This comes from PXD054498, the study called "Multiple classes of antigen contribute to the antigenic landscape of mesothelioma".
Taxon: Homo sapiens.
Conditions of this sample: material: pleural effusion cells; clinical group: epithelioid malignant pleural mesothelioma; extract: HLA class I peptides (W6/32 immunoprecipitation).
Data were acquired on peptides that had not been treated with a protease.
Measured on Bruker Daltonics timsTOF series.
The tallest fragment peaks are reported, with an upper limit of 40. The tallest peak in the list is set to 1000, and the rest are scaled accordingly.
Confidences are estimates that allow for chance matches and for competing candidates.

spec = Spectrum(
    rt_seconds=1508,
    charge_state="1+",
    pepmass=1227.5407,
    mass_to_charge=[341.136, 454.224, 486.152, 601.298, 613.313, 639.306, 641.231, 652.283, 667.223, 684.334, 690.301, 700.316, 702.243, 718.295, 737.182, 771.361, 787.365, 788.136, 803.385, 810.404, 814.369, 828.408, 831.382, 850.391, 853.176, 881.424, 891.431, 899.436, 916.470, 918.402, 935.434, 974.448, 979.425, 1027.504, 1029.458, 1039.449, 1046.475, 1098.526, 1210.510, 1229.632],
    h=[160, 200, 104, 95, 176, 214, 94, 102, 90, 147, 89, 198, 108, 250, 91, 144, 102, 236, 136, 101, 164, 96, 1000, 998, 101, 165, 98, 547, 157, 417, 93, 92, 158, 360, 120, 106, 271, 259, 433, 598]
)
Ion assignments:
m/z 831.38: b7
m/z 850.39: y7
m/z 1210.51: precursor-NH3
m/z 918.40: b8
m/z 1046.48: b9
m/z 718.30: b6
m/z 639.31: y5
m/z 454.22: int. PNEI
m/z 814.37: b7-NH3
m/z 979.43: y8
m/z 803.39: a7
m/z 1029.46: b9-NH3
m/z 690.30: a6
Peptide: FTEPNEISQY (confidence 99%)
Mods: none | Chemical formula: C55H78N12O20 | Calculated mass: 1226.5455 Da | Precursor mass error: -9.9 ppm | Share of listed intensity explained: 49% | Bond coverage: 7 of 9 | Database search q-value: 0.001 | Neutral mass: 1226.533 Da | Residues whose order the peaks leave open: F1-T2, P4-N5